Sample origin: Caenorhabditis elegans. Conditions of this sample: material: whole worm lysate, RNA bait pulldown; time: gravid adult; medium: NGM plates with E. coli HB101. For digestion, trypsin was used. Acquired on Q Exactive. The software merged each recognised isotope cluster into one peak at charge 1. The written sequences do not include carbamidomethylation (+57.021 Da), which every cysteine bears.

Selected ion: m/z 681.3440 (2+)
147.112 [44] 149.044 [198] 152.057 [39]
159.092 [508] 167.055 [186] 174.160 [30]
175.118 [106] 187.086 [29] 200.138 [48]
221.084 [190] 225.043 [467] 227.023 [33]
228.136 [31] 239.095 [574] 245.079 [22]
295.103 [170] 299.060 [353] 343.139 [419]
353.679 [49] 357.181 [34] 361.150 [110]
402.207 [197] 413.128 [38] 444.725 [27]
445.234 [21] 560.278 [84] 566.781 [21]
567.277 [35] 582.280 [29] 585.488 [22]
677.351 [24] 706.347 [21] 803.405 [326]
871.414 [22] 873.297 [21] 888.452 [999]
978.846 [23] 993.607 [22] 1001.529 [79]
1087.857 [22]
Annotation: 175.118 y1, 677.351 y6, 888.452 y8, 444.725 y8 2+, 1001.529 y9, 361.150 b3, 871.414 y8-NH3, 343.139 b3-H2O, 159.092 Imm-W
Top candidate: SSWLPNTSSINR
Probability: 0.90
Mods: none
Elemental formula: C58H92N18O20
Mass error: -0.1 ppm
Share of listed intensity explained: 40%
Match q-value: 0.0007
Source protein: JmjC domain-containing histone demethylation protein 1 (jhdm-1, Q95Q98)
Position in protein: 979-990
Taxon: Caenorhabditis elegans
Measured neutral mass: 1360.673 Da
Order not shown by the fragments: S1-W3, P5-N6, T7-N11